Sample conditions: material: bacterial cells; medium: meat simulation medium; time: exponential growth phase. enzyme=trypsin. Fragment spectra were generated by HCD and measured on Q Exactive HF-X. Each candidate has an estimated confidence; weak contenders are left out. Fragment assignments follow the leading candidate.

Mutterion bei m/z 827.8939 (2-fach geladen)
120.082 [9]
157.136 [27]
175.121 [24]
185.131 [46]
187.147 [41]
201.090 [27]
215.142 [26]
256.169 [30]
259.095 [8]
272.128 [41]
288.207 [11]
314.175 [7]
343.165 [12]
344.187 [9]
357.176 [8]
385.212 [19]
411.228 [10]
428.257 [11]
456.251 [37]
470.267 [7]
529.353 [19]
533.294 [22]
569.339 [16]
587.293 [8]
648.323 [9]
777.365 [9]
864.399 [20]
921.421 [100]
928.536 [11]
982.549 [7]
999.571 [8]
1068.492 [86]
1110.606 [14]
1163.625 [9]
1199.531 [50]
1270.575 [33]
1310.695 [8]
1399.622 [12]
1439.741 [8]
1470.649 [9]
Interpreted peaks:
y1 175.12
y2 288.21
y4 533.29
y5 648.32
y6 777.37
y7 864.40
y8 921.42
y9 1068.49
y10 1199.53
y11 1270.58
y12 1399.62
y13 1470.65
b2 185.13
b3 256.17
b4 385.21
b5 456.25
b6 587.29
a2 157.14
a5 428.26
internal AE 201.09
internal AEA 272.13
internal LAE 314.18
immonium F 120.08
Best hit: ALAEAMFGSEDNMIR
Confidence in the match: secure, 99%
Elemental formula: C69H111N19O24S2; Calculated monoisotopic mass: 1653.7491 Da; Mass error: +14.6 ppm; Intensity explained: 74%; Bond coverage: 12 of 14; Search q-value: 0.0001; Neutral mass: 1653.773 Da; Order not fixed by the main ion series: A1-L2, N12-M13